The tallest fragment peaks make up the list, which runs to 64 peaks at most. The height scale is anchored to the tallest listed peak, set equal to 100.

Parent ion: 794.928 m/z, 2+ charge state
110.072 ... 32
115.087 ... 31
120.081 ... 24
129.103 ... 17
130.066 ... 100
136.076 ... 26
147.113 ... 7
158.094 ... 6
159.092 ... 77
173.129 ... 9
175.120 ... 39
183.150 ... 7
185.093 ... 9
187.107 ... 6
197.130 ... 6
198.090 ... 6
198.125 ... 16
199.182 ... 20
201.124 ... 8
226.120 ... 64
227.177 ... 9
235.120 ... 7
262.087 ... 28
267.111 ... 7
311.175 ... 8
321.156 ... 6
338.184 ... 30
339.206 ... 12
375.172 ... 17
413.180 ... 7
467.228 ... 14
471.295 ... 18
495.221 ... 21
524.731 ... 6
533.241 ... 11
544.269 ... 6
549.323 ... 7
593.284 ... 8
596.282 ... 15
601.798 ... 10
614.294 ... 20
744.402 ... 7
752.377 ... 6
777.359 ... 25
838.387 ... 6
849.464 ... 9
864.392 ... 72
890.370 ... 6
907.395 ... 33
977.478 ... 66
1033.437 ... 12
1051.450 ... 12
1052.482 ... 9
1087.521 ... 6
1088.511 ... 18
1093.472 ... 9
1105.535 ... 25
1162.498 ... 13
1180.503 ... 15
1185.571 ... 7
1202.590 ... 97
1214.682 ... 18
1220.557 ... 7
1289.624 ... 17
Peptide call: M(+15.99)NLPGEVTFLPLNK
Posterior probability: 0.90
Other possibilities: none
Monoisotopic mass: 1587.8331 Da
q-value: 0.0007
Protein match: Structural maintenance of chromosomes protein 3 (SMC3, Q9UQE7)
Position in protein: 579-592
Species: Homo sapiens
Neutral mass: 1587.841 Da
Order not fixed by the main ion series: M1-N2, P4-L10, P11-N13
Marked peaks: 147.113 (y1), 471.295 (y4), 1214.682 (y11), 262.087 (b2), 375.172 (b3), 129.103 (y1-H2O), 198.090 (b2-CH4SO), 311.175 (b3-CH4SO), 120.081 (imm F)

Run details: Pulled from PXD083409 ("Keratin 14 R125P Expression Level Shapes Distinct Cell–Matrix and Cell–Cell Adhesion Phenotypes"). The material is from Homo sapiens. Digest: trypsin. Mass spectrometer: Q Exactive HF.